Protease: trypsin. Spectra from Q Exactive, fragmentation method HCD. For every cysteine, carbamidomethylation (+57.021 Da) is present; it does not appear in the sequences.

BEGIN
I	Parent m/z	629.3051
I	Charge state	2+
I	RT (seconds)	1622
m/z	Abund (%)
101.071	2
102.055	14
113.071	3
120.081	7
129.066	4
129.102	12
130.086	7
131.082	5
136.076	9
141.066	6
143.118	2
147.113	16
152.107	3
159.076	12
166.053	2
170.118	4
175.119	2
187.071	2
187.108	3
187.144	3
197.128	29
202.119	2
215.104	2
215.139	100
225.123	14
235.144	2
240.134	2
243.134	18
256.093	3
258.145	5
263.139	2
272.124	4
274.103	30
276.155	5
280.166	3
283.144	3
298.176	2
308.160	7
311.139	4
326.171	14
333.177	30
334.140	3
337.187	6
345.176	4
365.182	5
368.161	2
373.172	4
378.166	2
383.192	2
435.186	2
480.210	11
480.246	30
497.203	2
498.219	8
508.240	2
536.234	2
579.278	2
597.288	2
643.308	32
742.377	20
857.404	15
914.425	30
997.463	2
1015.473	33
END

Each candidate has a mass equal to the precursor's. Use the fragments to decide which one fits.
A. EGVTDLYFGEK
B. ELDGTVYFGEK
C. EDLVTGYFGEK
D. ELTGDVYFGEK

D: ELTGDVYFGEK. How many b and y ions does each candidate match? 6 for A, 9 for B, 5 for C and 11 for D.

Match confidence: very strong
Explained peaks:
- 147.113: y1
- 276.155: y2
- 333.177: y3
- 480.246: y4
- 643.308: y5
- 742.377: y6
- 857.404: y7
- 914.425: y8
- 1015.473: y9
- 508.240: y9++
- 243.134: b2
- 129.102: y1-H2O
- 130.086: y1-NH3
- 258.145: y2-H2O
- 997.463: y9-H2O
- 225.123: b2-H2O
- 326.171: b3-H2O
- 383.192: b4-H2O
- 498.219: b5-H2O
- 597.288: b6-H2O
- 102.055: a1
- 215.139: a2
- 131.082: internal TG-CO
- 141.066: internal TG-H2O
- 159.076: internal TG
- 187.071: internal GE
- 187.108: internal DV-CO
- 215.104: internal DV
- 235.144: internal VY-CO
- 256.093: internal TGD-H2O
- 263.139: internal VY
- 272.124: internal GDV
- 274.103: internal TGD
- 283.144: internal YF-CO
- 311.139: internal YF
- 334.140: internal FGE
- 368.161: internal YFG
- 373.172: internal TGDV
- 378.166: internal DVY
- 435.186: internal GDVY
- 497.203: internal YFGE
- 120.081: immonium F
- 136.076: immonium Y